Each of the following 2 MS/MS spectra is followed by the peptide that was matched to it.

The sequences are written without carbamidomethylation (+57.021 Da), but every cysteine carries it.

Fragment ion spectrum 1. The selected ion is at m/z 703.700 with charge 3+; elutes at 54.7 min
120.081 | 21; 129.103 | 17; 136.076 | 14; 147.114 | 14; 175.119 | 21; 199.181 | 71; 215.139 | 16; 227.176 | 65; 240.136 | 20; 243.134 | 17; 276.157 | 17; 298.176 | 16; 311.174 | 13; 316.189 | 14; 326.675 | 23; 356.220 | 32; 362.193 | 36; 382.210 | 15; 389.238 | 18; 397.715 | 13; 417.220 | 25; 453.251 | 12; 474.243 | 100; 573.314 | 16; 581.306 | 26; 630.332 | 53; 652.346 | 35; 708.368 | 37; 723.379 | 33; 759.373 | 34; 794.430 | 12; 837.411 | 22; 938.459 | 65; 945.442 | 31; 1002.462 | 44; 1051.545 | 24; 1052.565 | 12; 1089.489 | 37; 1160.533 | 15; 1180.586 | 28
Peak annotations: 175.119 = y1, 199.181 = a2, 227.176 = b2, 240.136 = PAA internal, 311.174 = PAAA internal, 382.210 = PAAAA internal, 417.220 = y5, 474.243 = y6, 573.314 = y7, 630.332 = y8, 759.373 = y9, 945.442 = y11, 1002.462 = y12, 1089.489 = y13, 1160.533 = y14
Peptide call: LLPAAAAAGAAAASGGEEGVGGAGGR 90%

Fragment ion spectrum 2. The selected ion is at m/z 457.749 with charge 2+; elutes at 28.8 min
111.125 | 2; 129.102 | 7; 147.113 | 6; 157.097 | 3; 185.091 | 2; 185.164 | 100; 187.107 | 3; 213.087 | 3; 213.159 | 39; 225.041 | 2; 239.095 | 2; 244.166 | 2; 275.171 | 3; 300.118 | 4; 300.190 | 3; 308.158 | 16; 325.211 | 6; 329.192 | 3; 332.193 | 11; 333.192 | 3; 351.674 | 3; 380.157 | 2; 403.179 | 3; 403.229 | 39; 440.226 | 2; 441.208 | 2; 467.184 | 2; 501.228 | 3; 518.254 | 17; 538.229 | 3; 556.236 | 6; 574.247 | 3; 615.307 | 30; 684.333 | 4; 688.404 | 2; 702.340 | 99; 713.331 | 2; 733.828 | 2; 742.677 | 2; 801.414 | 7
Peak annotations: 129.102 = y1-H2O, 147.113 = y1, 157.097 = SP-CO internal, 185.091 = SP internal, 185.164 = a2, 187.107 = VS internal, 213.087 = PD internal, 213.159 = b2, 275.171 = y3, 300.118 = SPD internal, 300.190 = b3, 308.158 = y7++, 332.193 = y4, 351.674 = y8++, 403.229 = y5, 501.228 = y6-NH3, 518.254 = y6, 615.307 = y7, 684.333 = y8-H2O, 702.340 = y8, 801.414 = y9
Peptide call: IVSPDAGGAK 99%

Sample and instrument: Organism of origin: Homo sapiens. Fragmented using HCD.